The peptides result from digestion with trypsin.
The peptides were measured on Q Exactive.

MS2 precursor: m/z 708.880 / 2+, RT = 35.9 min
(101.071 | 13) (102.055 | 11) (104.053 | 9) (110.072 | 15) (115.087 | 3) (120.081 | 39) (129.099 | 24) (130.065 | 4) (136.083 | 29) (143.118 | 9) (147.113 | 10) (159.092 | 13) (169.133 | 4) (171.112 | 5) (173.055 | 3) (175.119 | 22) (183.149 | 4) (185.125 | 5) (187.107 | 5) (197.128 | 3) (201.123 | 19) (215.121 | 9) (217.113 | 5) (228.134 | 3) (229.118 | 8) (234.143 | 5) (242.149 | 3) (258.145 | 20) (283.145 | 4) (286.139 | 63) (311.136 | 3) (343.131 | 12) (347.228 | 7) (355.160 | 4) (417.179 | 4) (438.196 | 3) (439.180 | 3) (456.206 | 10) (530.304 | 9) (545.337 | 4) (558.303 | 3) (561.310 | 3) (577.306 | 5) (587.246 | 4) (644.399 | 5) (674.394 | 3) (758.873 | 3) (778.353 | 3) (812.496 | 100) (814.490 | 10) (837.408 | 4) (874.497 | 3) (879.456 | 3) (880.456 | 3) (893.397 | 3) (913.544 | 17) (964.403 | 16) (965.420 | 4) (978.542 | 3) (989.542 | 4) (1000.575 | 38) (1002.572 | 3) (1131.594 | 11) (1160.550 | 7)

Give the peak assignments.
175.119 [y1+] | 545.337 [y5+] | 812.496 [y8+] | 913.544 [y9+] | 1000.575 [y10+] | 173.055 [b2+] | 286.139 [b3+] | 417.179 [b4+] | 587.246 [b6-H2O+] | 258.145 [a3+] | 143.118 [internal GL-CO] | 171.112 [internal GL] | 187.107 [internal VS] | 104.053 [imm. M]

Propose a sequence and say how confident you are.
DGLMSTPAVSAVIR, probability 0.99